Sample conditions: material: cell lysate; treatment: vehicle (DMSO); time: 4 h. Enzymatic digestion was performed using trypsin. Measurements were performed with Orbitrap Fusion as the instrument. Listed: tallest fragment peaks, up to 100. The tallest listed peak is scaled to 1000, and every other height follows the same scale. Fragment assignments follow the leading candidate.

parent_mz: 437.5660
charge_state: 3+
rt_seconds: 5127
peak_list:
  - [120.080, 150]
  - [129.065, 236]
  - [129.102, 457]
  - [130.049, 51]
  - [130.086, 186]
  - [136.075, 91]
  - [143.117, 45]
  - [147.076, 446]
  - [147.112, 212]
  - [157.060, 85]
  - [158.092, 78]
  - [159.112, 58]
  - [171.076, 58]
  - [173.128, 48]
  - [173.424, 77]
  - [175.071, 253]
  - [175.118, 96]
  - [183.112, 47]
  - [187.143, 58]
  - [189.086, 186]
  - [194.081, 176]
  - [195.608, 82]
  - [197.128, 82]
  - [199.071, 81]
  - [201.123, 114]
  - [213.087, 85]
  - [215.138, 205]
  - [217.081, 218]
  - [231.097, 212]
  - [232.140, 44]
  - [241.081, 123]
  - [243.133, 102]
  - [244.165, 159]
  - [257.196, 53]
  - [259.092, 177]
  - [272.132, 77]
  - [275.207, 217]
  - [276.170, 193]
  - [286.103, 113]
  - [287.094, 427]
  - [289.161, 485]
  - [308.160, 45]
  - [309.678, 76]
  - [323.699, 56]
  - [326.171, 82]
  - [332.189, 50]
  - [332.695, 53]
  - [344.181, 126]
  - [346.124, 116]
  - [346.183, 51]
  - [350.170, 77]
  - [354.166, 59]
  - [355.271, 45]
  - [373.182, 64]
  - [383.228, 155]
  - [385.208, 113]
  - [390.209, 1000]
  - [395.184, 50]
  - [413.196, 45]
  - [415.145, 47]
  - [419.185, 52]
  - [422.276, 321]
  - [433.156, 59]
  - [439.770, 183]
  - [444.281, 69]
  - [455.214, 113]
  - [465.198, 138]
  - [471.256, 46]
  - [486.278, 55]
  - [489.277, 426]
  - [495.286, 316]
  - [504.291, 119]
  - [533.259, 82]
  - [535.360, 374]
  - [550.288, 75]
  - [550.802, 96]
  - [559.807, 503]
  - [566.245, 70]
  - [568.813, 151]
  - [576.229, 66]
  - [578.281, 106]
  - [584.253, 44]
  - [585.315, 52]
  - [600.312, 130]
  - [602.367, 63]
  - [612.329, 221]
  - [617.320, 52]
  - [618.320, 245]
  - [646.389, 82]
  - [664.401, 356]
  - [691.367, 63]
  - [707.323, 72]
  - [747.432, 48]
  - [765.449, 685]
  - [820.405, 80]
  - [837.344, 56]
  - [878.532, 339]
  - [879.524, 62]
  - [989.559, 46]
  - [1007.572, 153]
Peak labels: 147.11 y1 +K | 275.21 y2 +K | 422.28 y3 +F | 535.36 y4 +L | 664.40 y5 +E | 765.45 y6 +T | 383.23 y6 2+ | 878.53 y7 +L | 439.77 y7 2+ | 1007.57 y8 +E | 504.29 y8 2+ | 568.81 y9 2+ +E | 612.33 y10 2+ +S | 175.07 b2 +SS | 433.16 b4 +EE | 129.10 y1-H2O | 130.09 y1-NH3 | 257.20 y2-H2O | 646.39 y5-H2O | 323.70 y5-H2O 2+ | 747.43 y6-H2O | 989.56 y8-H2O | 495.29 y8-H2O 2+ | 559.81 y9-H2O 2+ | 157.06 b2-H2O | 286.10 b3-H2O | 415.15 b4-H2O | 147.08 a2 | 326.17 ELT-H2O internal | 344.18 ELT internal | 346.12 SEE internal | 120.08 immonium F
What it could be: {"SSEELTELFKK": "99%"}
Modifications: none
Formula: C58H95N13O21
Intensity explained: 45%
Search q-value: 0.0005
Species: [Clostridium] asparagiforme
Neutral mass: 1309.676 Da
Order not fixed by the main ion series: none